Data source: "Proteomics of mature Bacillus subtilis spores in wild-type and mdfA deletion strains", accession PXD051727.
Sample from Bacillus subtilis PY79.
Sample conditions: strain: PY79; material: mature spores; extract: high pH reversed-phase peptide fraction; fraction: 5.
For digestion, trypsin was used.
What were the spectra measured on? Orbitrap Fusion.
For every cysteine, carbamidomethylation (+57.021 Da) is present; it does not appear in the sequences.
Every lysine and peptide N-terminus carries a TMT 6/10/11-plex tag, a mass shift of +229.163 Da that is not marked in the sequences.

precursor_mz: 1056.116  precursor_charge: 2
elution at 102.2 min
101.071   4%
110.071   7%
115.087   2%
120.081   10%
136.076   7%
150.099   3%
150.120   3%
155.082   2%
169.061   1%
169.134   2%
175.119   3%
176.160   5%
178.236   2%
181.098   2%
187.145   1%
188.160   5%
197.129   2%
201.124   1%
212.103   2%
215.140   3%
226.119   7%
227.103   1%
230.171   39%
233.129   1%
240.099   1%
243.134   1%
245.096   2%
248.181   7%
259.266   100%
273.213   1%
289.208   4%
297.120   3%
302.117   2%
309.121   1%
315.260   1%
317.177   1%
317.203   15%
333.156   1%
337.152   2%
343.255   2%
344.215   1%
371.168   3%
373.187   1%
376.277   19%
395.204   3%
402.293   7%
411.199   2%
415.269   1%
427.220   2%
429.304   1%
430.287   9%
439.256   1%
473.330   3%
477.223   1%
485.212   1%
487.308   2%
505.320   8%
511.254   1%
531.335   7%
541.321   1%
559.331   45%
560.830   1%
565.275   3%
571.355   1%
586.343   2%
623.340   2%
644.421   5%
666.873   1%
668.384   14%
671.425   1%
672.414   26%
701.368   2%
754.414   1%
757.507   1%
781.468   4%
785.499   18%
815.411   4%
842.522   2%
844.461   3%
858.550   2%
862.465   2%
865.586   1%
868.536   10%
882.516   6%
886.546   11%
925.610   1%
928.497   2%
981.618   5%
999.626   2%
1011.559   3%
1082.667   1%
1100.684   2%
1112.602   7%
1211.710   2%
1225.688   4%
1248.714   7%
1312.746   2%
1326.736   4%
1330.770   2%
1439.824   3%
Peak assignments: 376.277 [y1 +K] | 505.320 [y2 +E] | 668.384 [y3 +Y] | 781.468 [y4 +I] | 882.516 [y5 +T] | 1011.559 [y6 +E] | 1112.602 [y7 +T] | 1225.688 [y8 +L] | 1326.736 [y9 +T] | 1439.824 [y10 +L] | 317.203 [b1 +S] | 430.287 [b2 +I] | 559.331 [b3 +E] | 672.414 [b4 +I] | 785.499 [b5 +L] | 886.546 [b6 +T] | 999.626 [b7 +L] | 1100.684 [b8 +T] | 1330.770 [b10 +ET] | 487.308 [y2-18] | 541.321 [b3-18] | 868.536 [b6-18] | 981.618 [b7-18] | 1082.667 [b8-18] | 1211.710 [b9-18] | 289.208 [a1] | 402.293 [a2] | 531.335 [a3] | 644.421 [a4] | 757.507 [a5] | 858.550 [a6] | 187.145 [internal LT-28] | 197.129 [internal LT-18] | 215.140 [internal LT] | 243.134 [internal IE] | 136.076 [imm Y] | 230.171 [cleaved tag]
First choice: SIEILTLTETIYEK - firm, 99%
Elemental formula: C91[13C]8H165N17[15N]2O30
Calculated mass: 2110.2179 Da
Share of listed intensity explained: 55%
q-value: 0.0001
Taxon: Bacillus subtilis
Order not shown by the fragments: none